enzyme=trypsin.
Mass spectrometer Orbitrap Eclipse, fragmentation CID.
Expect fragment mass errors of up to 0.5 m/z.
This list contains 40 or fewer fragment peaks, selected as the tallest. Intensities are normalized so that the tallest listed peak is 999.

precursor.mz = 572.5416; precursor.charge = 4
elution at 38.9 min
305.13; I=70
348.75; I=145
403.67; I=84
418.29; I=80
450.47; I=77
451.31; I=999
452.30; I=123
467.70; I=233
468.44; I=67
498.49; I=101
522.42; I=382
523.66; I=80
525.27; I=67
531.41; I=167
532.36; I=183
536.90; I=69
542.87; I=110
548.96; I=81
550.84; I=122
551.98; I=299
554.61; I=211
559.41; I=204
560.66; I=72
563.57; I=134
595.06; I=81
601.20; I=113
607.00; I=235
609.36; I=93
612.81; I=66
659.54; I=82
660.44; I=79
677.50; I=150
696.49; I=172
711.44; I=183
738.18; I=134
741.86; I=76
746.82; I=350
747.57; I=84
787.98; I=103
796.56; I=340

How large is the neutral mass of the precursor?
2286.137 Da = 4 × (m/z − 1.00728).

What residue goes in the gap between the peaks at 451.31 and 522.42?
The match is alanine (A): gap 71.11, residue mass 71.04.

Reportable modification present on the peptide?
Yes, this peptide carries a TMTpro tag on the N-terminus, carbamidomethylation on C2 and a TMTpro tag on K15.

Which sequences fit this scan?
[+304.2071]-LC[+57.0215]NNQEENDAVSSAK[+304.2071]
Posterior probability: 99%

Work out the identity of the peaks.
451.31 -> y1, 522.42 -> y2, 746.82 -> b10^2, 796.56 -> b11^2, 711.44 -> b9^2, 696.49 -> y4, 677.50 -> y10^2, 348.75 -> y4^2, 452.30 -> y1+i, 609.36 -> y3, 418.29 -> b1, 741.86 -> y11^2, 305.13 -> y3^2, 612.81 -> y9^2

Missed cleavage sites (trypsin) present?
No, none.

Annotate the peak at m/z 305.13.
The identity of the m/z 305.13 peak is y3^2: the last 3 residues (SAK), charge 2+.

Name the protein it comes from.
UPF0489 protein C5orf22 (C5orf22, Q49AR2), residues 164 to 178.